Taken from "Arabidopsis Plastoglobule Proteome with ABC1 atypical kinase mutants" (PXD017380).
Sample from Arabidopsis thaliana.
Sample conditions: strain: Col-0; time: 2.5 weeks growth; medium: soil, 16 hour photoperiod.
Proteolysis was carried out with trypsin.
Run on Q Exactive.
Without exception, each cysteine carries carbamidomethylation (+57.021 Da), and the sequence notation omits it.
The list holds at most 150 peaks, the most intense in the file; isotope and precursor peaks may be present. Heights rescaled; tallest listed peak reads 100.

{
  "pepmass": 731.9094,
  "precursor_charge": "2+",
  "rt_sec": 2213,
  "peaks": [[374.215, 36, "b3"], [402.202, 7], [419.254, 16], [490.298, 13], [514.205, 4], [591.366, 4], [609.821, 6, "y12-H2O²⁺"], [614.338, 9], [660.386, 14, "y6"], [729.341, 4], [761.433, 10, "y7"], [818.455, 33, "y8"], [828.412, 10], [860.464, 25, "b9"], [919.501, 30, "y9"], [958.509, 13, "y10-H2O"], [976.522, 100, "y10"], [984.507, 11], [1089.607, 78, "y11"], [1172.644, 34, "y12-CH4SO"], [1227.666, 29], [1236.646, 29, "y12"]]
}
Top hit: IIM[+15.9949]LGTGTGIAPFR
Estimated probability: 99%
PTMs: oxidation on M3
Molecular formula: C66H111N17O18S
Calculated mass: 1461.8014 Da
Matched intensity: 79%
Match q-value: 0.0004
Measured neutral mass: 1461.804 Da
Termini: one end was not made by the enzyme
Stretches of unproven order: I10-R14